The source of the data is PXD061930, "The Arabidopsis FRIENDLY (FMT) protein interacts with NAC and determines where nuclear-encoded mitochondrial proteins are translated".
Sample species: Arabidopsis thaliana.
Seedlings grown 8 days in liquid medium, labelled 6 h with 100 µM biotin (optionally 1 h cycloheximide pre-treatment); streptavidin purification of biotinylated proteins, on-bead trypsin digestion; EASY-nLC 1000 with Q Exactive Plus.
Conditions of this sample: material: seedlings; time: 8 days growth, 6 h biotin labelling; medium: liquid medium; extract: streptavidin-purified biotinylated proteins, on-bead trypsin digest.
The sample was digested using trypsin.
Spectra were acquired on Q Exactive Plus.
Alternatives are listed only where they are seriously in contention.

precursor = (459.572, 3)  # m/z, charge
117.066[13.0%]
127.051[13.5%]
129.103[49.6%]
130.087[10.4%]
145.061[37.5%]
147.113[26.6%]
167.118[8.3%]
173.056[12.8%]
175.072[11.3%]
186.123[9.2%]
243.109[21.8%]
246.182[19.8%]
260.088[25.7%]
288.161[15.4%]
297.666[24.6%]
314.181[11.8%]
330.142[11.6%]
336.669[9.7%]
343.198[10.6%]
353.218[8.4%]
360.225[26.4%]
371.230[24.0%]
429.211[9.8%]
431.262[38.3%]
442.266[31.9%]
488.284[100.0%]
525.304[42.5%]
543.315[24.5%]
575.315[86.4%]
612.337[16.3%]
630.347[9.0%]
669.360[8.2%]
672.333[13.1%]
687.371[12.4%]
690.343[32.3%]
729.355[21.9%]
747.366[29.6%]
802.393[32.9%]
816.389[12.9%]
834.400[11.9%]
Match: KLEATSGDSGANVK [confident, 99%]
Elemental formula: C56H97N17O23
Monoisotopic mass: 1375.6943 Da
Backbone bonds with an ion: 11 of 13
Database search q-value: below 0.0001
Protein: V-type proton ATPase subunit G2 (VHA-G2, O82629)
Position in protein: 56-69
Measured neutral mass: 1375.694 Da
Labelled peaks:
* 147.113 = y1
* 246.182 = y2
* 360.225 = y3
* 431.262 = y4
* 488.284 = y5
* 575.315 = y6
* 288.161 = y6^2
* 690.343 = y7
* 747.366 = y8
* 834.400 = y9
* 371.230 = b3
* 442.266 = b4
* 543.315 = b5
* 630.347 = b6
* 687.371 = b7
* 802.393 = b8
* 129.103 = y1-H2O
* 130.087 = y1-NH3
* 343.198 = y3-NH3
* 672.333 = y7-H2O
* 336.669 = y7-H2O^2
* 729.355 = y8-H2O
* 816.389 = y9-H2O
* 353.218 = b3-H2O
* 525.304 = b5-H2O
* 612.337 = b6-H2O
* 669.360 = b7-H2O
* 117.066 = internal SG-CO
* 127.051 = internal SG-H2O
* 145.061 = internal SG
* 173.056 = internal GD
* 243.109 = internal GAN
* 260.088 = internal SGD
* 330.142 = internal SGAN